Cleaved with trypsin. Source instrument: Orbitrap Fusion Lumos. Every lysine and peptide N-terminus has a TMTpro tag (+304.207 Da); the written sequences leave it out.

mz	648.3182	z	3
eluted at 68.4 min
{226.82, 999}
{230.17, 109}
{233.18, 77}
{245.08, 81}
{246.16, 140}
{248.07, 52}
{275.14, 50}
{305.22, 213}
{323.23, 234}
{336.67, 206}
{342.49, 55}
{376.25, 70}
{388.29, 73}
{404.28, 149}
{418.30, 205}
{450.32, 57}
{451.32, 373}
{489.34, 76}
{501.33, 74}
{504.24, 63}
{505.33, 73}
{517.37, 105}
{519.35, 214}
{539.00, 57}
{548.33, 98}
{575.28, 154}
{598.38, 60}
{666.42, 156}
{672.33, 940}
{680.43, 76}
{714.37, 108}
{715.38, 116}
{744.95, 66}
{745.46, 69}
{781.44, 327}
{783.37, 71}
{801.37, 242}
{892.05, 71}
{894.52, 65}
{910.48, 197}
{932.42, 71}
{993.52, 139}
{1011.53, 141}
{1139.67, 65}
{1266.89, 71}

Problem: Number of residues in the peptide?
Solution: Residue count: 14.

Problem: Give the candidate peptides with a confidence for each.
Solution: LTFDETMEPAEEAR
Match probability: 0.99

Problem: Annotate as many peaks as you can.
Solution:
- 246.16: y2
- 504.24: y4
- 575.28: y5
- 672.33: y6
- 336.67: y6^2+
- 801.37: y7
- 932.42: y8
- 418.30: b1
- 519.35: b2
- 666.42: b3
- 781.44: b4
- 910.48: b5
- 1011.53: b6
- 783.37: y7-H2O
- 501.33: b2-H2O
- 993.52: b6-H2O
- 245.08: internal DE
- 305.22: intact tag

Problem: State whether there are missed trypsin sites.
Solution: None were missed.